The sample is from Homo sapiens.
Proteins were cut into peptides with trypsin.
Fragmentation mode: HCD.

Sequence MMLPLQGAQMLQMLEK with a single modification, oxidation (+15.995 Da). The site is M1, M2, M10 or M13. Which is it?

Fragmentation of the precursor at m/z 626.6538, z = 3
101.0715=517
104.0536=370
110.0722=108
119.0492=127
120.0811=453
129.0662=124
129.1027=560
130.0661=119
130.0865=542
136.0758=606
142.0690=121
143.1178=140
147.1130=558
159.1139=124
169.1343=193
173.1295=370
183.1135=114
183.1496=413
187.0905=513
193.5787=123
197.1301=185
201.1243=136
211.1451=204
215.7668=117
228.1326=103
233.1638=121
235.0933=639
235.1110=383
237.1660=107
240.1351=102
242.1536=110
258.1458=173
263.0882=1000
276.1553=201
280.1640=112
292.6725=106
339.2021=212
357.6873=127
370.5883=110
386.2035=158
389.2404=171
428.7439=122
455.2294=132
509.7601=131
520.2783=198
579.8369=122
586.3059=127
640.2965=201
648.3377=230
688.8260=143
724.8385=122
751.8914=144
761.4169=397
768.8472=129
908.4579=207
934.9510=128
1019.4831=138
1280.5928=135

M10, not M13, is consistent with y4 at 520.2783, y5 at 648.3377 and y6 at 761.4169. Agreement with b2 at 263.0882, y13 2+ at 751.8914 and y7 at 908.4579 is found for M10 but not for M2. Ion evidence (b2 at 263.0882, y13 2+ at 751.8914 and y7 at 908.4579) fits M10, not M1. Assigned site M10: MMLPLQGAQM(+15.99)LQMLEK.

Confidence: 0.99
Matched peaks: 101.0715 (Q immonium); 104.0536 (M immonium); 129.1027 (y1-H2O); 130.0661 (y2-NH3 2+); 130.0865 (y1-NH3); 147.1130 (y1); 235.0933 (a2); 258.1458 (y2-H2O); 263.0882 (b2); 276.1553 (y2); 339.2021 (int(PLQ)); 389.2404 (y3); 509.7601 (y8-H2O 2+); 520.2783 (y4); 586.3059 (b5); 648.3377 (y5); 751.8914 (y13 2+); 761.4169 (y6); 908.4579 (y7); 1019.4831 (y8-NH3)